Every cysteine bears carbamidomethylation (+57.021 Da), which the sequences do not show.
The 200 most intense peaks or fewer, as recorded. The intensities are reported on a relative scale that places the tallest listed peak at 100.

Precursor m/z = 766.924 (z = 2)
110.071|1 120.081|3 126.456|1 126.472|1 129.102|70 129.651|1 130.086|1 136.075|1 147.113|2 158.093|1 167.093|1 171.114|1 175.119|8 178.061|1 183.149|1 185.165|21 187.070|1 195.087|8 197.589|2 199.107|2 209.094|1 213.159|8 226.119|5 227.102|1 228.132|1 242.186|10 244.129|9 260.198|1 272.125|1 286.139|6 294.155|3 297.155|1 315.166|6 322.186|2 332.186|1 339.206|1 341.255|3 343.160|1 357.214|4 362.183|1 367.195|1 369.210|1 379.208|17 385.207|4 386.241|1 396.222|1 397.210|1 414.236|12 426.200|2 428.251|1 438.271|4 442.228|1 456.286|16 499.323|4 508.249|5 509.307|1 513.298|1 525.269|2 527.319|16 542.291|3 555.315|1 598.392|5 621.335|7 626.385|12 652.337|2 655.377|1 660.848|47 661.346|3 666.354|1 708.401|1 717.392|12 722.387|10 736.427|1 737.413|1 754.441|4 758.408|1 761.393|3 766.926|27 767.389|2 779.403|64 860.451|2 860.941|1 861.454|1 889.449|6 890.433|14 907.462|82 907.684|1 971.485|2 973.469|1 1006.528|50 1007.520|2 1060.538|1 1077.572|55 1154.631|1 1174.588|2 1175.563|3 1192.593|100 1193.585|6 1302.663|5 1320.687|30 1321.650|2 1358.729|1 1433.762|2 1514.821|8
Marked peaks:
1192.593,y11
907.462,y8
779.403,y7
1077.572,y10
1006.528,y9
660.848,y12^2+
1320.687,y12
766.926,p^2+
185.165,a2
379.208,y3
527.319,b5
456.286,b4
890.433,y8-NH3
626.385,b6
414.236,int. KDAV
717.392,y13^2+
242.186,int. LK
722.387,y6
244.129,int. KD
175.119,y1
213.159,b2
621.335,y5
889.449,y8-H2O
286.139,int. DAV
315.166,int. KDA
1302.663,y12-H2O
508.249,y4
598.392,a6
754.441,b7
357.214,int. LKD
499.323,a5
438.271,b4-H2O
1175.563,y11-NH3
341.255,b3
120.081,Imm-F
661.346,y12^2+ isotope
761.393,y7-H2O
652.337,y12-NH3^2+
1174.588,y11-H2O
1433.762,y13
322.186,y2
1060.538,y10-NH3
736.427,b7-H2O
1358.729,b13
513.298,b10^2+
428.251,int. LKDA
509.307,b5-H2O
1154.631,b11
158.093,y1-NH3
737.413,b7-NH3
362.183,y3-NH3
187.070,int. DA
228.132,int. VQ
171.114,int. AV
369.210,b7-NH3^2+
758.408,p-NH3^2+
Ranked matches:
- VLKDAVQGTLEGFR [confident]
Theoretical neutral mass: 1531.8358 Da | Explained intensity: 82% | Backbone bonds with an ion: 13 of 13 | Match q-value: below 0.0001 | Protein: enoyl-[acyl-carrier-protein] reductase (SMACR_01336, A0A8S8ZWC3) | Protein positions: 412-425 | Organism: Sordaria macrospora | Precursor neutral mass: 1531.833 Da | Residues whose order the peaks leave open: none

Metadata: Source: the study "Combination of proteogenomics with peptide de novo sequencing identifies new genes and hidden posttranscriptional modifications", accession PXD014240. Sample: Sordaria macrospora. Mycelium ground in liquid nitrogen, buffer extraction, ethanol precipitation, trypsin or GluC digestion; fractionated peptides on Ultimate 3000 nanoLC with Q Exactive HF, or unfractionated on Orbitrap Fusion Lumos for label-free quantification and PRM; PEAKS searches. Conditions of this sample: strain: R19027 (wild type); genotype: wild type; genome: PRJNA391581; material: mycelium; time: 7 days; medium: BMM liquid medium; method: trypsin digestion, pH 8. Proteins were cut into peptides with trypsin.